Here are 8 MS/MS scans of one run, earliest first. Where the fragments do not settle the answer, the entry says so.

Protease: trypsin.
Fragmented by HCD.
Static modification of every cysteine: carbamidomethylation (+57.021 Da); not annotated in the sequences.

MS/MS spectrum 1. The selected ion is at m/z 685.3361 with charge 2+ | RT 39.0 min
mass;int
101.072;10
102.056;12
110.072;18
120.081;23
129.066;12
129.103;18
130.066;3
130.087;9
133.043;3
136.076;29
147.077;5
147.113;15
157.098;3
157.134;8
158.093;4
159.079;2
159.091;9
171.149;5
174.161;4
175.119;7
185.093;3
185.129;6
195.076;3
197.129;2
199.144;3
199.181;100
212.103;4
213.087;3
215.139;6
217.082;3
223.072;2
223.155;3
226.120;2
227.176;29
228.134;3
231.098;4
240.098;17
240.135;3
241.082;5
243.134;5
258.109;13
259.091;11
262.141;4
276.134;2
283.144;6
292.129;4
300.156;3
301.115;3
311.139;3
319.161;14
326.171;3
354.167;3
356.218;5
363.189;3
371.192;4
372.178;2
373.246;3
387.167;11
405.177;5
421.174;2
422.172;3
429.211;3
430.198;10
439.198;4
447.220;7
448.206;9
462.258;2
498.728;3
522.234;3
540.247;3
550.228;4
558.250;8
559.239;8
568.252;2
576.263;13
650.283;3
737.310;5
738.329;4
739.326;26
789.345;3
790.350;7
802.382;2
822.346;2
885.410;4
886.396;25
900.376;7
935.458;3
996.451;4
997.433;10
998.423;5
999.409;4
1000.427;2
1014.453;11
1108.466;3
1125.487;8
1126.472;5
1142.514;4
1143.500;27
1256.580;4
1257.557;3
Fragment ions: 147.113 = y1 | 262.141 = y2 | 319.161 = y3 | 447.220 = y4 | 576.263 = y5 | 739.326 = y6 | 886.396 = y7 | 1014.453 = y8 | 1143.500 = y9 | 1256.580 = y10 | 227.176 = b2 | 356.218 = b3 | 129.103 = y1-H2O | 130.087 = y1-NH3 | 429.211 = y4-H2O | 430.198 = y4-NH3 | 558.250 = y5-H2O | 559.239 = y5-NH3 | 996.451 = y8-H2O | 997.433 = y8-NH3 | 498.728 = y8-H2O(2+) | 1125.487 = y9-H2O | 1126.472 = y9-NH3 | 199.181 = a2 | 215.139 = int IE-CO | 240.098 = int EQ-H2O | 243.134 = int IE | 258.109 = int EQ | 276.134 = int QF | 283.144 = int FY-CO | 301.115 = int QGD | 311.139 = int FY | 371.192 = int IEQ | 387.167 = int EQF-H2O | 405.177 = int EQF | 421.174 = int YQ[+0.9840]Q | 439.198 = int QFY | 101.072 = imm. Q | 102.056 = imm. E | 120.081 = imm. F | 136.076 = imm. Y
Putative IDs:
1. LIEQFYQ[+0.9840]QGDK (prob. 75%)
2. LIEQFYQQ[+0.9840]GDK (prob. 20%)
The fragments leave the site open.

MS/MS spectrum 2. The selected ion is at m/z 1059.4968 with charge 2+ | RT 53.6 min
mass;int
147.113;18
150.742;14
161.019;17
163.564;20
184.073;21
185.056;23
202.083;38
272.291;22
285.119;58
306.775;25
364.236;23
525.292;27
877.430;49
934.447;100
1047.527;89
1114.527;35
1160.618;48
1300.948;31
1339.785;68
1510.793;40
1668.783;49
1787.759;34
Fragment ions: 147.113 = y1 | 877.430 = y8 | 934.447 = y9 | 1047.527 = y10 | 1160.618 = y11 | 202.083 = b2 | 184.073 = b2-H2O | 185.056 = b2-NH3 | 285.119 = b3-H2O
Putative IDs:
1. NSTFDSSSMLLGGQTSDELK via the M+1 peak (prob. 90%)

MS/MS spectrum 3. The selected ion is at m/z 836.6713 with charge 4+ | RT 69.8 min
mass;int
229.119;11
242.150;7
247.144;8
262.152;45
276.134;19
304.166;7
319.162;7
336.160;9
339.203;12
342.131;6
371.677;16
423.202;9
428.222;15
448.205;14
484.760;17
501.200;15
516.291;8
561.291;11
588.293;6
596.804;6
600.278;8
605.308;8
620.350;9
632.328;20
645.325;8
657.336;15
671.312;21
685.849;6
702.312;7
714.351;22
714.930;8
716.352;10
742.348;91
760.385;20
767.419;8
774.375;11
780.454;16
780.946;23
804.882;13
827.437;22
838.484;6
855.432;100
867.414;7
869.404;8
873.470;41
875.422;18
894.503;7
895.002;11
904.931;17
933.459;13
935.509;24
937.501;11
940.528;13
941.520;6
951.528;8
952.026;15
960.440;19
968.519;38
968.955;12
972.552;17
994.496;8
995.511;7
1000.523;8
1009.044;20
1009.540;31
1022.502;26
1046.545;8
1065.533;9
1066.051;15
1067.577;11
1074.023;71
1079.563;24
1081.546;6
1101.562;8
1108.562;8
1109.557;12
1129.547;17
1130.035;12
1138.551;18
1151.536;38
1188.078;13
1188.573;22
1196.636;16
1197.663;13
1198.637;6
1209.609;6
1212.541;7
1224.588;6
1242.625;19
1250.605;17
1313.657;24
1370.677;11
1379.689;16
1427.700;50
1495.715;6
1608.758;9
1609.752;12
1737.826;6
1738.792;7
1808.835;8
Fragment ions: 620.350 = y5 | 767.419 = y6 | 935.509 = y8 | 1079.563 = y10 | 1242.625 = y11 | 1379.689 = y12 | 1608.758 = y15 | 804.882 = y15(2+) | 1737.826 = y16 | 869.404 = y16(2+) | 1808.835 = y17 | 904.931 = y17(2+) | 968.955 = y18(2+) | 1074.023 = y20(2+) | 716.352 = y20(3+) | 1138.551 = y21(2+) | 1188.078 = y22(2+) | 501.200 = b4 | 600.278 = b5 | 671.312 = b6 | 336.160 = b6(2+) | 742.348 = b7 | 371.677 = b7(2+) | 855.432 = b8 | 428.222 = b8(2+) | 968.519 = b9 | 484.760 = b9(2+) | 1067.577 = b10 | 1196.636 = b11 | 774.375 = b22(3+) | 960.440 = y18-NH3(2+) | 1129.547 = y21-H2O(2+) | 1130.035 = y21-NH3(2+) | 714.351 = a7 | 827.437 = a8 | 940.528 = a9 | 229.119 = int VE | 242.150 = int IQ | 276.134 = int FQ | 339.203 = int PIQ | 423.202 = int FFQ | 1188.573 = y22(2+) 13C | 1609.752 = y15 13C
Putative IDs:
1. RDNDVAAIIVEPIQAEGGDHYGSPAFFQGLR via the M+1 peak (prob. 99%)

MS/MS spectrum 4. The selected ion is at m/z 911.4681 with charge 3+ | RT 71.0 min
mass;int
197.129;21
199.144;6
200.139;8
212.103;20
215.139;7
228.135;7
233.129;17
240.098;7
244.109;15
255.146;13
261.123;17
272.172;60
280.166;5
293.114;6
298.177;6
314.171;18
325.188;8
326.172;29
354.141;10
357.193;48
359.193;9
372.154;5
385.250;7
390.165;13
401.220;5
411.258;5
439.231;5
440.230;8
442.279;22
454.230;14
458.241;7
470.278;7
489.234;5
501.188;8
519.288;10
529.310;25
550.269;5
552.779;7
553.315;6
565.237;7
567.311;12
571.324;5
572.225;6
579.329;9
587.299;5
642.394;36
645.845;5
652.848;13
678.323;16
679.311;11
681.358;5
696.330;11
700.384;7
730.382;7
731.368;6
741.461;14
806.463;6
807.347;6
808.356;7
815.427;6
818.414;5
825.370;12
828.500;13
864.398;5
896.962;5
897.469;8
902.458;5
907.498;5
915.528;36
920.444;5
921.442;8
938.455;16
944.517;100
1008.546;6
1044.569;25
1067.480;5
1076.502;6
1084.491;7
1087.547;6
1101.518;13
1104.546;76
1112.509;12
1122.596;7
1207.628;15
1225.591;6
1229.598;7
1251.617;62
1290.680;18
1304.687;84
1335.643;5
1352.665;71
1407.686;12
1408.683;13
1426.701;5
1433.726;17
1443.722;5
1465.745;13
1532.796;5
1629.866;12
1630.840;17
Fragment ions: 272.172 = y2 | 442.279 = y4 | 529.310 = y5 | 642.394 = y6 | 741.461 = y7 | 828.500 = y8 | 915.528 = y9 | 1044.569 = y10 | 1207.628 = y11 | 1304.687 = y12 | 652.848 = y12(2+) | 1433.726 = y13 | 1532.796 = y14 | 1629.866 = y15 | 815.427 = y15(2+) | 896.962 = y16(2+) | 372.154 = b3 | 696.330 = b6 | 825.370 = b7 | 938.455 = b8 | 1101.518 = b9 | 1426.701 = b12 | 255.146 = y2-NH3 | 1122.596 = y20-H2O(2+) | 240.098 = b2-H2O | 354.141 = b3-H2O | 565.237 = b5-H2O | 678.323 = b6-H2O | 679.311 = b6-NH3 | 808.356 = b7-NH3 | 920.444 = b8-H2O | 921.442 = b8-NH3 | 1084.491 = b9-NH3 | 1408.683 = b12-H2O | 325.188 = int PNI | 326.172 = int PVE | 390.165 = int EPY | 439.231 = int NPNI | 454.230 = int PNIE | 489.234 = int YPVE | 567.311 = int PNIEI | 730.382 = int PNIEIY | 897.469 = y16(2+) 13C
Putative IDs:
1. EQNPNIEIYPVEPYESSVLSGLPR via the M+2 peak (prob. 99%)

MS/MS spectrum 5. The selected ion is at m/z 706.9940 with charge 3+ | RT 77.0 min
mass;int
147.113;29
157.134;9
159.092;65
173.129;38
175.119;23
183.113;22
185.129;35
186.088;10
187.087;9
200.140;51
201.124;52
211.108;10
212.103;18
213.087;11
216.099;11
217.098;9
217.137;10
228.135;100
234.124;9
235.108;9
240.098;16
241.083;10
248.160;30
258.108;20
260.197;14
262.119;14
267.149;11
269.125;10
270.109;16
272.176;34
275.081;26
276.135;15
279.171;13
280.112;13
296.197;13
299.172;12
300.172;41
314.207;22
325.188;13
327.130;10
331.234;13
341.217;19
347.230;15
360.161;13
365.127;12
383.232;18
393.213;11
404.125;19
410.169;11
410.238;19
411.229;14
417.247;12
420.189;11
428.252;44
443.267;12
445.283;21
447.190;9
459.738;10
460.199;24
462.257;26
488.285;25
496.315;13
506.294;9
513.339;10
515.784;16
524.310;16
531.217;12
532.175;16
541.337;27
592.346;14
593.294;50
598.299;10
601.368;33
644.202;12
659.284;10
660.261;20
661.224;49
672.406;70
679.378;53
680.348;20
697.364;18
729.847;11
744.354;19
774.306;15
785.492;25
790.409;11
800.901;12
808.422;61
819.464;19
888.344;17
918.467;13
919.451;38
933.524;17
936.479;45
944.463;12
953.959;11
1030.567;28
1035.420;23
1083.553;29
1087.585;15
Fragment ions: 147.113 = y1 | 260.197 = y2 | 331.234 = y3 | 445.283 = y4 | 592.346 = y5 | 679.378 = y6 | 808.422 = y7 | 936.479 = y8 | 1083.553 = y9 | 275.081 = b2 | 404.125 = b3 | 532.175 = b4 | 661.224 = b5 | 774.306 = b6 | 888.344 = b7 | 1035.420 = b8 | 314.207 = y3-NH3 | 428.252 = y4-NH3 | 790.409 = y7-H2O | 918.467 = y8-H2O | 919.451 = y8-NH3 | 459.738 = y8-H2O(2+) | 644.202 = b5-NH3 | 299.172 = int NAL | 420.189 = int SFNA
Putative IDs:
1. NCEQELNFFQESFNALK via the M+1 peak (prob. 99%)

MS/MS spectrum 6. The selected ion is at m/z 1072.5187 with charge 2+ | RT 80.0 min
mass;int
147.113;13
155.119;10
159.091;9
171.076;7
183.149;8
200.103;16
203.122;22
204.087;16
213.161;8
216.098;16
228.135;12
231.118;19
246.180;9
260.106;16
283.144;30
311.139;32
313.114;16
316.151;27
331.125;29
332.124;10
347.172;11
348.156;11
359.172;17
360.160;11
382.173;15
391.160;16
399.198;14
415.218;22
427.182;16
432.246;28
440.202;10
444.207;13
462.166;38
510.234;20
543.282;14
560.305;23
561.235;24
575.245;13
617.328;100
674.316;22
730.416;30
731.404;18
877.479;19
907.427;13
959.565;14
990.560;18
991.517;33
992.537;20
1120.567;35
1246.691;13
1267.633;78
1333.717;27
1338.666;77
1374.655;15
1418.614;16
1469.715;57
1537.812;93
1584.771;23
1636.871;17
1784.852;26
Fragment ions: 147.113 = y1 | 246.180 = y2 | 432.246 = y4 | 560.305 = y5 | 617.328 = y6 | 730.416 = y7 | 877.479 = y8 | 991.517 = y9 | 1120.567 = y10 | 1267.633 = y11 | 1338.666 = y12 | 1469.715 = y13 | 1784.852 = y16 | 231.118 = b2 | 359.172 = b3 | 561.235 = b5 | 674.316 = b6 | 415.218 = y4-NH3 | 543.282 = y5-NH3 | 203.122 = a2 | 216.098 = int QS | 260.106 = int MQ | 313.114 = int QSD-H2O | 316.151 = int SDL | 331.125 = int QSD | 348.156 = int AFE | 360.160 = int DLM | 391.160 = int FEN | 444.207 = int QSDL | 462.166 = int MQSD
Putative IDs:
1. VMQSDLMAFENFLGQDAVK via the M+1 peak (prob. 99%)

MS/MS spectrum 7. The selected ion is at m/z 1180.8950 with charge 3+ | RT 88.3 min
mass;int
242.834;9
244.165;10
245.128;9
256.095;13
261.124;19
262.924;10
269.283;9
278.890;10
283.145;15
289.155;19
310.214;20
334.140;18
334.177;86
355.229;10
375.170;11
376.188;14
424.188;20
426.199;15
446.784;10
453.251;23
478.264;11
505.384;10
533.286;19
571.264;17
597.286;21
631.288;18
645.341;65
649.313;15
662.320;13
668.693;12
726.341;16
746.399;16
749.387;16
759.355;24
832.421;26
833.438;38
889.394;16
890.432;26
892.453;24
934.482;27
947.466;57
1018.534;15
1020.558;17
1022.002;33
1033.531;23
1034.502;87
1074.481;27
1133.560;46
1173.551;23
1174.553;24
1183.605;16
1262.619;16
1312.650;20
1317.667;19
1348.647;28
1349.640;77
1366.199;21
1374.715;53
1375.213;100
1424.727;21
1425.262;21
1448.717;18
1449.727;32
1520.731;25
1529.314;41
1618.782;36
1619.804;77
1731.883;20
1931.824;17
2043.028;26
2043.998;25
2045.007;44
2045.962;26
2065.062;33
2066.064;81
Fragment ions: 645.341 = y5 | 746.399 = y6 | 890.432 = y8 | 947.466 = y9 | 1034.502 = y10 | 1133.560 = y11 | 1262.619 = y12 | 1349.640 = y13 | 1448.717 = y14 | 759.355 = b8 | 1074.481 = b10 | 1173.551 = b11 | 426.199 = b5-H2O | 1174.553 = precursor-NH3(3+) | 1449.727 = y14 13C
Putative IDs:
1. AGESVSEVEWVNLSDSAQMAVSEVSGGSTPLMER via the M+2 peak (prob. 85%)

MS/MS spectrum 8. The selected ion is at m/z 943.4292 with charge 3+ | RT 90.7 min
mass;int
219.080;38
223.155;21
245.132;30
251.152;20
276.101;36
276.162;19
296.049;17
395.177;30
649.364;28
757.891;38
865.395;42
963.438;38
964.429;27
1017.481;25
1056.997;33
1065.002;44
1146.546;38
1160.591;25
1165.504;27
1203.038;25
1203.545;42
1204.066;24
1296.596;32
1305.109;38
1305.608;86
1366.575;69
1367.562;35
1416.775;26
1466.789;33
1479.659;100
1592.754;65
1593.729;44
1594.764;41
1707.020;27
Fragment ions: 963.438 = y7 | 1165.504 = y9 | 1367.562 = y11 | 1593.729 = y13 | 1065.002 = y18(2+) | 1146.546 = y19(2+) | 1203.545 = y20(2+) | 1305.608 = y22(2+) | 219.080 = b2 | 276.101 = b3 | 1296.596 = y22-H2O(2+)
Putative IDs:
1. SMGFNYGDILHIIN[+0.9840]SSDDEWWTAR (prob. 25%)
2. SMGFN[+0.9840]YGDILHIINSSDDEWWTAR (prob. 10%)
The fragments leave the site open.